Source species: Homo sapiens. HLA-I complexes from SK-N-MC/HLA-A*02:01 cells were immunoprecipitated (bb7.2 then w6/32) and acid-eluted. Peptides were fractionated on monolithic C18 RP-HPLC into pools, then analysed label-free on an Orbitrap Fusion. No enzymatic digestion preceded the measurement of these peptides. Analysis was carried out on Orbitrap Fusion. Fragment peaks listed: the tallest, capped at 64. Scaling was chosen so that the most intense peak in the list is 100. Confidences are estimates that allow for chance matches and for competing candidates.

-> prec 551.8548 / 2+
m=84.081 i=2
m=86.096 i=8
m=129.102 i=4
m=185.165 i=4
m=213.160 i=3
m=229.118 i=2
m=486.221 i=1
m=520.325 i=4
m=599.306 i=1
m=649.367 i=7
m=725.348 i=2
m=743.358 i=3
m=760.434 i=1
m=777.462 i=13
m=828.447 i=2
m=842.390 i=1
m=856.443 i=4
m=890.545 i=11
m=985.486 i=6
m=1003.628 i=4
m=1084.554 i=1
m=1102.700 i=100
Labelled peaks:
520.325,y4
649.367,y5 +E
777.462,y6 +K
890.545,y7 +I
1003.628,y8 +L
213.160,b2 +VL
760.434,y6-17
185.165,a2
1102.700,prec
84.081,imm(K-17)
86.096,imm(L/I)
Best match: VLIKEFRVV
Probability: 99%
Elemental formula: C53H91N13O12; Explained intensity: 85%; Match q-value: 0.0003; From protein: Phosphatidylinositol transfer protein beta isoform (PITPNB, P48739); Residues: 2-10; Organism: Homo sapiens; Precursor neutral mass: 1101.695 Da